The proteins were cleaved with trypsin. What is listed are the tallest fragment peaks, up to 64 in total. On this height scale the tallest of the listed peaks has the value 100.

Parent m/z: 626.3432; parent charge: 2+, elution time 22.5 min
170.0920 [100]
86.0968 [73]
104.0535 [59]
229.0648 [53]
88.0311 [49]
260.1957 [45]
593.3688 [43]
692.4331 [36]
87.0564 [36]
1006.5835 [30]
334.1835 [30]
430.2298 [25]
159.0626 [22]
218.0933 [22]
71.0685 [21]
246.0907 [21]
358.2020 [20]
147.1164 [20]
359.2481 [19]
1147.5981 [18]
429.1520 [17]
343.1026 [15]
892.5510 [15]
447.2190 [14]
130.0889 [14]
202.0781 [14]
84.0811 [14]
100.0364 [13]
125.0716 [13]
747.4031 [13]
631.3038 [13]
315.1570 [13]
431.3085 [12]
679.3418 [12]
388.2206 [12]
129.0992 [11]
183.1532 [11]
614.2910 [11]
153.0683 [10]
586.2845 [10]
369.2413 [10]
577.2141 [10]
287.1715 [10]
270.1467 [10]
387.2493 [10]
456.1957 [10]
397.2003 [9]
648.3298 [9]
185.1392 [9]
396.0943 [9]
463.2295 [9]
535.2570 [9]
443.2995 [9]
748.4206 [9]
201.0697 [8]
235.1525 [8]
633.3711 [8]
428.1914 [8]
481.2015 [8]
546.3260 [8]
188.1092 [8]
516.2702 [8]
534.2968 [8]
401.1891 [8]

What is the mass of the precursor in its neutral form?
First m/z − 1.00728, then × 2: 1250.672 Da.

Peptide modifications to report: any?
No.

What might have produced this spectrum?
NMNSLVYAVIK (secure)

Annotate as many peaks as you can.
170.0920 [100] unassigned
86.0968 [73] L/I immonium
104.0535 [59] M immonium
229.0648 [53] b2-NH3
88.0311 [49] unassigned
260.1957 [45] y2
593.3688 [43] y5
692.4331 [36] y6
87.0564 [36] a1
1006.5835 [30] y9
334.1835 [30] unassigned
430.2298 [25] unassigned
159.0626 [22] unassigned
218.0933 [22] a2
71.0685 [21] unassigned
246.0907 [21] b2
358.2020 [20] unassigned
147.1164 [20] y1
359.2481 [19] unassigned
1147.5981 [18] unassigned
429.1520 [17] b4-H2O
343.1026 [15] b3-NH3
892.5510 [15] y8
447.2190 [14] unassigned
130.0889 [14] y1-NH3
202.0781 [14] internal NS
84.0811 [14] K-NH3 immonium
100.0364 [13] unassigned
125.0716 [13] unassigned
747.4031 [13] unassigned
631.3038 [13] unassigned
315.1570 [13] unassigned
431.3085 [12] unassigned
679.3418 [12] unassigned
388.2206 [12] unassigned
129.0992 [11] y1-H2O
183.1532 [11] unassigned
614.2910 [11] unassigned
153.0683 [10] unassigned
586.2845 [10] unassigned
369.2413 [10] unassigned
577.2141 [10] unassigned
287.1715 [10] unassigned
270.1467 [10] unassigned
387.2493 [10] unassigned
456.1957 [10] unassigned
397.2003 [9] unassigned
648.3298 [9] unassigned
185.1392 [9] unassigned
396.0943 [9] unassigned
463.2295 [9] unassigned
535.2570 [9] unassigned
443.2995 [9] unassigned
748.4206 [9] unassigned
201.0697 [8] unassigned
235.1525 [8] unassigned
633.3711 [8] unassigned
428.1914 [8] unassigned
481.2015 [8] unassigned
546.3260 [8] unassigned
188.1092 [8] unassigned
516.2702 [8] unassigned
534.2968 [8] unassigned
401.1891 [8] unassigned

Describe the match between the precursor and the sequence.
Calc. m/z 626.3419, error +2.0 ppm.

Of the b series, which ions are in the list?
b2.

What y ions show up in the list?
y1, y2, y5, y6, y8 and y9.

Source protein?
Uncharacterized protein LOC102655436 (LOC102655436, A0A7M7MSH4), residues 2292 to 2302.